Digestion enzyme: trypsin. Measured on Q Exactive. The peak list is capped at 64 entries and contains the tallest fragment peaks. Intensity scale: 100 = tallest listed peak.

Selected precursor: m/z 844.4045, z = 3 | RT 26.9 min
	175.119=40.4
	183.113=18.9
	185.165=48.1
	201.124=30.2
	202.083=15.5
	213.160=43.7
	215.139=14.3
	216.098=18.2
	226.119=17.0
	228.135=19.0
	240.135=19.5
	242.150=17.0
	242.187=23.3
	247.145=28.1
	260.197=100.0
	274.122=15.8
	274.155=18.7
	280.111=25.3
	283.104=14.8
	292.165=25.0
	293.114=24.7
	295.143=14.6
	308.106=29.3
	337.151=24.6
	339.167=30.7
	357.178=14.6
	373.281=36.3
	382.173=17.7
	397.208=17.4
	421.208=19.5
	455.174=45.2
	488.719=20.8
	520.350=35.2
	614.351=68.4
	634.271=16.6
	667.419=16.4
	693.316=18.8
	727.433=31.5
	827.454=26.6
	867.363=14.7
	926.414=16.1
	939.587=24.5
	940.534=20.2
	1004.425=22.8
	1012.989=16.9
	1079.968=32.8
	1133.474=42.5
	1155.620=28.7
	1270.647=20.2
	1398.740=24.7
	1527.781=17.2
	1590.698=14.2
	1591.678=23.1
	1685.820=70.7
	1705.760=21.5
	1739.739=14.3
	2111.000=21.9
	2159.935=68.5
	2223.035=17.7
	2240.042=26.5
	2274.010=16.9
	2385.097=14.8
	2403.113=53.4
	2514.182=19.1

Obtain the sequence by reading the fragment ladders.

In neutral form, the 3+ precursor at m/z 844.4045 has a mass of 2530.192 Da.

Reading the y ions from the C-terminus, with water plus a proton (19.018) as the start:
y2 260.197: +241.179 = a gap consistent with K + L/I
y3 373.281: +113.084 = L/I
y4 520.350: +147.069 = F
y5 667.419: +147.069 = F
y6 827.454: +160.035 = C(+57.02)
y7 940.534: +113.080 = L/I
y9 1155.620: +215.086 = a gap consistent with N + T, or Q + S
y10 1270.647: +115.027 = D
y11 1398.740: +128.093 = K
y12 1527.781: +129.041 = E
y(n) 2111.000: +583.219 = a gap, not read here
y(n) 2240.042: +129.042 = E
y(n) 2403.113: +163.071 = Y
Difference between MH+ and the last y ion: 128.09 = K

b series (read from the N-terminus; start 1.007, a proton):
b2 292.165: +291.158 = a gap consistent with K + Y
b3 421.208: +129.043 = E
b(n) 693.316: +272.108 = a gap, not read here
b(n) 867.363: +174.047 = a gap consistent with S + S
b(n) 1004.425: +137.062 = H
b(n) 1133.474: +129.049 = E
b(n) 1591.678: +458.204 = a gap, not read here
b(n) 2385.097: +793.419 = a gap, not read here
End of the b ladder to MH+ - H2O: 128.09 = K

Between the cleavages of b 2385.097 and y 260.197, by the precursor mass: 113.09 = L/I

Reading, N- to C-terminus: KYE[272.108][174.047]HEKD[215.086]LC(+57.02)FFLLK (unresolved stretches are given as masses). Mass does not tell L from I, so L stands for either.

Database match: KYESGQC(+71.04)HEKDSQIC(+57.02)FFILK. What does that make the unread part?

Gap 272.108 -> SGQ (272.112)
Gap 174.047 -> C(+71.04) (174.046)
Gap 215.086 -> SQ (215.091)
Its calculated mass is 2530.198 Da, and the precursor gives 2530.192.

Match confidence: strong
Annotation:
242.187	y_2-H2O
260.197	y_2
274.155	b_2-H2O
292.165	b_2
373.281	y_3
421.208	b_3
455.174	internal-C(+57.02)FF
520.350	y_4
667.419	y_5
693.316	b_6
827.454	y_6
867.363	b_7
940.534	y_7
1004.425	b_8
1079.968	b_17 2+
1133.474	b_9
1155.620	y_9
1270.647	y_10
1398.740	y_11
1527.781	y_12
1591.678	b_13
2111.000	y_17
2223.035	y_18-NH3
2240.042	y_18
2385.097	b_19
2403.113	y_19